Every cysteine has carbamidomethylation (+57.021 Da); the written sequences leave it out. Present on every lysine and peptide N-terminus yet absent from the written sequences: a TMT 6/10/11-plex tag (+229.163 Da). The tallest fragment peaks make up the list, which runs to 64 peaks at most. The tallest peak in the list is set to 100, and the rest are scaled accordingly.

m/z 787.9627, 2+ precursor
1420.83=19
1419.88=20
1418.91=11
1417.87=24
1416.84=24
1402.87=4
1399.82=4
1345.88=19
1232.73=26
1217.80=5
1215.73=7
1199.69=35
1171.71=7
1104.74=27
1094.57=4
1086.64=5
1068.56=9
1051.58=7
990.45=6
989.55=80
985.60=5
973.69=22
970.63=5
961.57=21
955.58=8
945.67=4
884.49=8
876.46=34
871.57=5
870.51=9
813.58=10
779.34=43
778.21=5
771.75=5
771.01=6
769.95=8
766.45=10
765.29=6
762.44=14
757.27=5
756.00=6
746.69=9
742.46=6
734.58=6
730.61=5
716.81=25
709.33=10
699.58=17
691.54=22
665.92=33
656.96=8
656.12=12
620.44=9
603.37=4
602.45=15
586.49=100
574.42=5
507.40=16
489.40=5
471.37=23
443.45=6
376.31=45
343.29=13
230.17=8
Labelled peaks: 376.31 y1 +K, 489.40 y2 +I, 586.49 y3 +P, 699.58 y4 +L, 813.58 y5 +N, 973.69 y6 +C, 1104.74 y7 +M, 1232.73 y8 +Q, 343.29 b1 +L, 471.37 b2 +Q, 602.45 b3 +M, 762.44 b4 +C, 876.46 b5 +N, 989.55 b6 +L, 1086.64 b7 +P, 1199.69 b8 +I, 955.58 y6-H2O, 1215.73 y8-NH3, 1068.56 b7-H2O, 443.45 a2, 574.42 a3, 961.57 a6, 1171.71 a8, 779.34 parent-H2O²⁺, 603.37 b3 13C, 990.45 b6 13C
Candidates, best first:
#1 LQMCNLPIK, probability 99%
Modifications: only the fixed ones
Molecular formula: C64[13C]8H125N15[15N]2O17S2
Monoisotopic mass: 1573.9090 Da
Error: +1.2 ppm
Backbone bonds with an ion: 8 of 8
Neutral mass: 1573.911 Da

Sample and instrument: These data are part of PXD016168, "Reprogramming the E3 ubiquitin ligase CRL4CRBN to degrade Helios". Derived from Homo sapiens. The sample: run type: fraction series; strain: Jurkat; material: cells; health: T-cell acute lymphoblastic leukemia cell line; time: 4 hours; tmt channels: vehicle (DMSO) x3, ALV1 1 µM, ALV2 1 µM; fraction: 19. The peptides come from proteins digested with trypsin. Spectra were acquired by CID fragmentation; the instrument was Orbitrap Fusion Lumos. The fragment scans are low resolution (about ±0.5 m/z).